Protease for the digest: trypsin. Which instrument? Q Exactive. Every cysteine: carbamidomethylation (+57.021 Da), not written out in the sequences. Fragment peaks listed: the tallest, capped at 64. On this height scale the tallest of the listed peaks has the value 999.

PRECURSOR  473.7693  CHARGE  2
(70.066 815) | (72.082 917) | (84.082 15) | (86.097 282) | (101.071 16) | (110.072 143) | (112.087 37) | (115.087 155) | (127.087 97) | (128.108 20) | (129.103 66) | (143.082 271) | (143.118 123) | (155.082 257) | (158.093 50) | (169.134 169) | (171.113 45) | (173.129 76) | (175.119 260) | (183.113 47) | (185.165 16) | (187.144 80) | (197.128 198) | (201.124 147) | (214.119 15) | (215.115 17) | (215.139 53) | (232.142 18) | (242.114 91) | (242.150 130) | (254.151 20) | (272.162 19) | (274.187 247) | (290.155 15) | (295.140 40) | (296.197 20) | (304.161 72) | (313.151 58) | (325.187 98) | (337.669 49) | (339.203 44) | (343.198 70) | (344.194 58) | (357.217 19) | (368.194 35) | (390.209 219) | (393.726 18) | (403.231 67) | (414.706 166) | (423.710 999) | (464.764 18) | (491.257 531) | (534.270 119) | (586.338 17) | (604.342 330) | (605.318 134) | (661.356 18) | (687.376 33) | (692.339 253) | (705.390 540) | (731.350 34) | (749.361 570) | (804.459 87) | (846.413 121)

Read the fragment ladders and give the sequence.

The precursor at m/z 473.7693, charge 2+, has a neutral mass of 945.524 Da.

y series, C-terminal residue first, counted from water plus a proton (19.018):
y1 175.119: +156.101 = R
y2 232.142: +57.023 = G
y4 390.209: +158.067 = perhaps A + S, or G + T (order unknown)
y5 491.257: +101.048 = T
y6 604.342: +113.085 = L/I
y7 705.390: +101.048 = T
y8 804.459: +99.069 = V
From the final y ion to the full peptide (MH+): 142.07 = a mass that would fit A + A

Starting from a proton (1.007), the b series reads from the N-terminus:
b2 143.082: +142.075 = a mass that would fit A + A
b3 242.150: +99.068 = V
b4 343.198: +101.048 = T

Result: (142.075 Da)VTLT(158.067 Da)GR, incomplete where a mass is shown. Mass does not tell L from I, so L stands for either.

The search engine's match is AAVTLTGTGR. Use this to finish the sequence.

AA weighs 142.074, for the gap of 142.075.
GT weighs 158.069, for the gap of 158.067.
Calculated mass 945.524 Da; observed 945.524 Da.

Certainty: high, 99%
Peak assignments: imm V (72.082) | imm L/I (86.097) | imm R-NH3 (112.087) | a2 (115.087) | b2 (143.082) | internal AV-CO (143.118) | y1-NH3 (158.093) | internal AV (171.113) | internal VT-CO (173.129) | y1 (175.119) | internal VT-H2O (183.113) | internal TL-CO (187.144) | internal VT (201.124) | y2-NH3 (215.115) | internal TL (215.139) | y2 (232.142) | b3 (242.150) | internal AVT (272.162) | b4-H2O (325.187) | b4 (343.198) | y7-H2O(2+) (344.194) | y4 (390.209) | y8-H2O(2+) (393.726) | p-H2O(2+) (464.764) | y5 (491.257) | y6 (604.342) | y7-H2O (687.376) | y7 (705.390) | y8 (804.459)
Probable co-eluting peptide: VPGSAMEVR (2+), giving b2 (197.128) | b3 (254.151) | y2 (274.187) | y3 (403.231) | y4 (534.270) | y6 (692.339) | y7 (749.361) | y8 (846.413)